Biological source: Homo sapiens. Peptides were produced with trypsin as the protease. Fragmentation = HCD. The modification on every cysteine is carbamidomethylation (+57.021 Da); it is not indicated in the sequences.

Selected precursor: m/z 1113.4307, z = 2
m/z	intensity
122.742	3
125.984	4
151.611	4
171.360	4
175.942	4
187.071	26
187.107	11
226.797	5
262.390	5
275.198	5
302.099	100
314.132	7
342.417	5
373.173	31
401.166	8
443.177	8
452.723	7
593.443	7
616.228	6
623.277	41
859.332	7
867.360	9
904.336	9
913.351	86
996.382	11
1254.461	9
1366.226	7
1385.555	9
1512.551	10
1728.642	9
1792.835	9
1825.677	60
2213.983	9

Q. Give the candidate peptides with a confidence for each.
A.
- GEDVPSEEEEEEEN(deam)GFEDR [99%]

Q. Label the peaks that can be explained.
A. b2 187.071 | b3 302.099 | internal PSE 314.132 | a4 373.173 | b4 401.166 | internal PSEE 443.177 | y5 623.277 | y7 867.360 | y15-H2O^2+ 904.336 | y15^2+ 913.351 | y8 996.382 | y10 1254.461 | y12 1512.551 | y14 1728.642 | y15 1825.677